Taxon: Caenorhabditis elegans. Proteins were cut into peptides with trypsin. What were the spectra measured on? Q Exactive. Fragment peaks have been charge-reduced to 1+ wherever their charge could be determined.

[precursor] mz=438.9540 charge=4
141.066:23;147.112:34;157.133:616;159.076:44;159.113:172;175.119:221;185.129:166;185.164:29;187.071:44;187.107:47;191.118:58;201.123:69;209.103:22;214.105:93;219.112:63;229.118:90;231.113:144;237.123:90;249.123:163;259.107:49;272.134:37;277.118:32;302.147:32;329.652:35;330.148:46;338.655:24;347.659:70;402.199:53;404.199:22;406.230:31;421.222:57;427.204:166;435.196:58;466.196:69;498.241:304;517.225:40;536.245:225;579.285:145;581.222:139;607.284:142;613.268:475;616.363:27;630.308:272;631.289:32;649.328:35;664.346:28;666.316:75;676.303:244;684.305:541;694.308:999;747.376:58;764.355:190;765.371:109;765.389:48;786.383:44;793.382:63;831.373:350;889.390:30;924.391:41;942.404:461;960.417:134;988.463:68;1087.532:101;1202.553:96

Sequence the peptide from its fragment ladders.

A neutral mass of 1751.787 Da follows from the precursor at m/z 438.9540 with charge 4+.

We read the y series from the C-terminus, starting from water plus a proton (19.018):
y1 175.119: +156.101 = R
y3 427.204: +252.085 = a gap, perhaps D + H
y4 498.241: +71.037 = A
y5 613.268: +115.027 = D
y6 684.305: +71.037 = A
y7 831.373: +147.068 = F
y8 960.417: +129.044 = E
Last y ion to MH+: 792.38 = an unassigned stretch

For the b series, read from the N-terminus and start from a proton (1.007):
b ion 421.222: +420.215 = an unassigned stretch
b ion 536.245: +115.023 = a mass that would fit D
b ion 607.284: +71.039 = A
b ion 694.308: +87.024 = S
b ion 793.382: +99.074 = V

The steps fix [gap 420.215][gap 115.023]ASVEFADA[gap 252.085]R, where a mass stands for residues that they leave open.

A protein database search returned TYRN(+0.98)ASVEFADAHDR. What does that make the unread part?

Gap 420.215 -> TYR (420.212)
Gap 115.023 -> N(+0.98) (115.027)
Gap 252.085 -> HD (252.086)
Total: 1751.786 Da calculated, 1751.787 Da from the precursor.

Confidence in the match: 98%
Labelled peaks:
141.066  internal-AS-H2O
159.076  internal-AS
159.113  internal-SV-CO
175.119  y_1+
187.071  internal-N(+0.98)A
187.107  internal-SV
191.118  internal-FA-CO
201.123  internal-VE-CO
209.103  internal-AH
214.105  y_3++
219.112  internal-FA
229.118  internal-VE
237.123  a_2+
249.123  internal-EF-CO
259.107  internal-EF-H2O
272.134  y_2-H2O+
277.118  internal-EF
338.655  b_6-H2O++
347.659  b_6++
421.222  b_3+
427.204  y_3+
435.196  internal-YRN(+0.98)
498.241  y_4+
536.245  b_4+
579.285  a_5+
607.284  b_5+
613.268  y_5+
666.316  a_6+
676.303  b_6-H2O+
684.305  y_6+
694.308  b_6+
765.389  a_7+
793.382  b_7+
831.373  y_7+
942.404  y_8-H2O+
960.417  y_8+